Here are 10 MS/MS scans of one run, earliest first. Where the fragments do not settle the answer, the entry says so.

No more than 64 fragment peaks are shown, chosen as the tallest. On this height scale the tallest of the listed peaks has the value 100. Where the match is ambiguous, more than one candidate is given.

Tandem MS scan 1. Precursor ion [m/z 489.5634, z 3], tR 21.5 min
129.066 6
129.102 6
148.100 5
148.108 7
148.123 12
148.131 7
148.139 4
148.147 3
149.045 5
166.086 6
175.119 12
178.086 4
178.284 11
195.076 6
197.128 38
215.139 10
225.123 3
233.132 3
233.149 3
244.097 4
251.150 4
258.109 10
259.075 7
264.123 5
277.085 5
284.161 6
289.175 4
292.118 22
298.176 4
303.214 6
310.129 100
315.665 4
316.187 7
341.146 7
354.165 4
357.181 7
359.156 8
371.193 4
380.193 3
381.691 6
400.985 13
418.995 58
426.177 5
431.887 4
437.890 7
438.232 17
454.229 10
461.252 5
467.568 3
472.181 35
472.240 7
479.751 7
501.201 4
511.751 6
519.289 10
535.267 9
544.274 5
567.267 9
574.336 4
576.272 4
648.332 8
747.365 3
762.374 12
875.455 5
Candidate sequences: no confident match

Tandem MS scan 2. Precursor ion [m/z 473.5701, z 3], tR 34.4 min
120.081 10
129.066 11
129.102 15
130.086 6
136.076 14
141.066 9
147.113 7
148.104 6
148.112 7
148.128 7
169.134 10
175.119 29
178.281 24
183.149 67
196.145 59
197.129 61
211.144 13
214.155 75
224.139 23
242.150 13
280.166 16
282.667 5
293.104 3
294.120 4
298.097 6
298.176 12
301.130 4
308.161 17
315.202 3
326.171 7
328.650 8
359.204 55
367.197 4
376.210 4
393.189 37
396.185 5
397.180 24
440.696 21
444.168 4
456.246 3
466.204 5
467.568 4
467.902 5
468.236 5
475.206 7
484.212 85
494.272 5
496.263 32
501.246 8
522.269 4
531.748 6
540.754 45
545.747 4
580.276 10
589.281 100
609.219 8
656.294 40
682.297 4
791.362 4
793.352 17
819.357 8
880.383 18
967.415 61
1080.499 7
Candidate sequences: not identified

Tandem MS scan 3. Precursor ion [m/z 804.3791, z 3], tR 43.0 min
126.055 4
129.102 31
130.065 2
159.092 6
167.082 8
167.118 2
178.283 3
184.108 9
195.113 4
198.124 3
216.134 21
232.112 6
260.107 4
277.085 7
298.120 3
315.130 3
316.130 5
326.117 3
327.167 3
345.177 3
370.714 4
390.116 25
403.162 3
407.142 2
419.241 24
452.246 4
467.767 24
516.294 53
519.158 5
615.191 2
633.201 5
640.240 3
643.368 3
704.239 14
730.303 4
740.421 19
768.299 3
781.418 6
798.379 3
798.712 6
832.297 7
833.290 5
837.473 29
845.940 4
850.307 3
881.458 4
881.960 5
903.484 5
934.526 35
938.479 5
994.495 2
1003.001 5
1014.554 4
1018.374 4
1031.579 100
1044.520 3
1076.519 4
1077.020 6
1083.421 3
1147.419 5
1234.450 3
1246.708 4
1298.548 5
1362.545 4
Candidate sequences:
1) QMM[Oxidation]ENAEWESKPPPPGWRPK | firm, 98%
Fragment annotation:
  643.368 y(5)+
  740.421 y(6)+
  370.714 y(6)++
  837.473 y(7)+
  419.241 y(7)++
  934.526 y(8)+
  467.767 y(8)++
  1031.579 y(9)+
  516.294 y(9)++
  1246.708 y(11)+
  781.418 y(13)++
  845.940 y(14)++
  881.458 y(15)++
  938.479 y(16)++
  1003.001 y(17)++
  1076.519 y(18)++
  260.107 b(2)+
  407.142 b(3)+
  850.307 b(7)+
  129.102 y(1)-H2O+
  1014.554 y(9)-NH3+
  994.495 y(17)-NH3++
  1044.520 y(18)-CH4SO++
  390.116 b(3)-NH3+
  519.158 b(4)-NH3+
  633.201 b(5)-NH3+
  704.239 b(6)-NH3+
  832.297 b(7)-H2O+
  1018.374 b(8)-H2O+
  1147.419 b(9)-H2O+
  1234.450 b(10)-H2O+
  1362.545 b(11)-H2O+
  730.303 b(12)-H2O++
  232.112 a(2)+
  798.379 p-H2O+++
  798.712 p-NH3+++
  167.118 int PP-CO
  195.113 int PP
  198.124 int SK-H2O
  216.134 int SK
  277.085 int M[Oxidation]E
  298.120 int EW-H2O
  315.130 int ENA
  316.130 int EW
  327.167 int ESK-H2O
  345.177 int ESK
  403.162 int WES
  159.092 immonium W
  881.960 y(15)++ 13C
  1077.020 y(18)++ 13C

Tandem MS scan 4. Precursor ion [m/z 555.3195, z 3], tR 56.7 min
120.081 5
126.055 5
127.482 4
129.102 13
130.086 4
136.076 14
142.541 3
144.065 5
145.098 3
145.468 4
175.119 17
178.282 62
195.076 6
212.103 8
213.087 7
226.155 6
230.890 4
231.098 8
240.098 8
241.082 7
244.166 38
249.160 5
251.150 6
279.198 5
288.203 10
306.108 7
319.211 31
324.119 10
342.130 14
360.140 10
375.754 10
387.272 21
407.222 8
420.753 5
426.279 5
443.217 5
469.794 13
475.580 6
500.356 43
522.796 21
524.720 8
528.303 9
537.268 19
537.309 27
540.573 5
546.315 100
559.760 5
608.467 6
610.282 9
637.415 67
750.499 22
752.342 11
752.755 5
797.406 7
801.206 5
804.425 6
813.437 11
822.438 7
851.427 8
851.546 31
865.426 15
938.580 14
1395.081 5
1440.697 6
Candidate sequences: no peptide assigned

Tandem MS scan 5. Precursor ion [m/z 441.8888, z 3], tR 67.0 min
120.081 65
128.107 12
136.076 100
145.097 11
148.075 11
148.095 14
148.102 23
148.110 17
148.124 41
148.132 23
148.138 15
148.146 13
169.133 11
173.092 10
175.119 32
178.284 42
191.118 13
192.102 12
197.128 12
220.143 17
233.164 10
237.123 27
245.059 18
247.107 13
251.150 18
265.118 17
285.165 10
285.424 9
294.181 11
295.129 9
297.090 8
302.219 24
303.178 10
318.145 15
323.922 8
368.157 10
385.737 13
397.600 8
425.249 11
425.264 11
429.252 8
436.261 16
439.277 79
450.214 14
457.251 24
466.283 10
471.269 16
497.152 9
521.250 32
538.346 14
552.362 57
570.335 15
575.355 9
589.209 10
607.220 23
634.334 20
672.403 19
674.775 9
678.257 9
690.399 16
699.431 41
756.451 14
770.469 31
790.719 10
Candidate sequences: unidentified

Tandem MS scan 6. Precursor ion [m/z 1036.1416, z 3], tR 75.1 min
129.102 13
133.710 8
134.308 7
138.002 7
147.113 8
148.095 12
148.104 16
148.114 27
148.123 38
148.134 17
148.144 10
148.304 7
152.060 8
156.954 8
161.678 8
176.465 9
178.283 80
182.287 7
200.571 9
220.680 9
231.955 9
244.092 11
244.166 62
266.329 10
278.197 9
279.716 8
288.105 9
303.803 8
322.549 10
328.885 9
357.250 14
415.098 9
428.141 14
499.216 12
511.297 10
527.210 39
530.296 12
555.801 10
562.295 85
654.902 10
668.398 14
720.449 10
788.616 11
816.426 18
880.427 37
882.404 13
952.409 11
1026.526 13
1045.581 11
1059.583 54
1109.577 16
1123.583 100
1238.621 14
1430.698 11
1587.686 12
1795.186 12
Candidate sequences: unknown

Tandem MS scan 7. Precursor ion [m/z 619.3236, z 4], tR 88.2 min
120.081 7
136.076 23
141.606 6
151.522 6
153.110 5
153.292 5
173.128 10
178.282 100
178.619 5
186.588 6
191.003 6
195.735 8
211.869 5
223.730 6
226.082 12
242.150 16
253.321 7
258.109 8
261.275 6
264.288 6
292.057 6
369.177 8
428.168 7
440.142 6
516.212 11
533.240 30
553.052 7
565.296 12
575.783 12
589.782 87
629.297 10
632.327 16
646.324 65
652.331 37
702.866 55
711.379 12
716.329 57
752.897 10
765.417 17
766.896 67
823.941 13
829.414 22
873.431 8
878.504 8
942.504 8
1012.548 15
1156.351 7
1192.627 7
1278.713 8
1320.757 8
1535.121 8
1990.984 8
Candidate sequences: none found

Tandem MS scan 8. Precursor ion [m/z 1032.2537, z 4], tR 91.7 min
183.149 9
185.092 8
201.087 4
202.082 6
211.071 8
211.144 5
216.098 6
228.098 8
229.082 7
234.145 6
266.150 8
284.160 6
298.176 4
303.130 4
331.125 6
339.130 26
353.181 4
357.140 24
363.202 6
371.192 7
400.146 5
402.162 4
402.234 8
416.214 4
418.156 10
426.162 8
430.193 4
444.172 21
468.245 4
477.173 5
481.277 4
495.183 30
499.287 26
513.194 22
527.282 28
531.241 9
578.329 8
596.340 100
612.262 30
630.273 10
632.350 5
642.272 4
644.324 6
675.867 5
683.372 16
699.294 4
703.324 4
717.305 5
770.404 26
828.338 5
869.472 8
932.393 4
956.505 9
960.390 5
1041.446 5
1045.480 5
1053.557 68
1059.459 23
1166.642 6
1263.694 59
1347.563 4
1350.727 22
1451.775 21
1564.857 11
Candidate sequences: unassigned

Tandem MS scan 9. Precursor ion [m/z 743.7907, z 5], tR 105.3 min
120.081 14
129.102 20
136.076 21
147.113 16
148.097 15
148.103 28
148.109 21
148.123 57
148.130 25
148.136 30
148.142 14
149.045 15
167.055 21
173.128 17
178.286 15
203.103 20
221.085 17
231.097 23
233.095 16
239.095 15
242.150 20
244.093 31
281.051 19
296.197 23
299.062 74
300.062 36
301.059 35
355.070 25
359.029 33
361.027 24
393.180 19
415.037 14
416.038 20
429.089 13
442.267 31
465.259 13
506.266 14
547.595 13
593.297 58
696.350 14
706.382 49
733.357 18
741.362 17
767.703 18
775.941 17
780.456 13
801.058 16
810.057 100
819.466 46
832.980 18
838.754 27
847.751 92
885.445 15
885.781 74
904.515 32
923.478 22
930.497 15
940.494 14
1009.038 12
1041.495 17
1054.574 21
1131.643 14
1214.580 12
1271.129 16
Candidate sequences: unknown

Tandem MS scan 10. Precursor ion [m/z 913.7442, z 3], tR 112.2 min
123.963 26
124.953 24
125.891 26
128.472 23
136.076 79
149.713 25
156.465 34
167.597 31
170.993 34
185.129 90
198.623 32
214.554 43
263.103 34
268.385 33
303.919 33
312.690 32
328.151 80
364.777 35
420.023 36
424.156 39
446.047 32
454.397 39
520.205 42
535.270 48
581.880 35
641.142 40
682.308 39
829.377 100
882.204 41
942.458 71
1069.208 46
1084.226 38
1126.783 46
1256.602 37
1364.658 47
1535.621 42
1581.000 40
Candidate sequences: unknown

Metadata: Sample species: Homo sapiens. Sample conditions: material: SDS-PAGE gel band of crosslinked product (~126 kDa); treatment: crosslinking with Rab5a(Q79L)-GTP carrying BrCO6K at position 84; crosslinking partner: VPS34 complex II. Digestion of the proteins employed trypsin. Acquired on Orbitrap Fusion Lumos.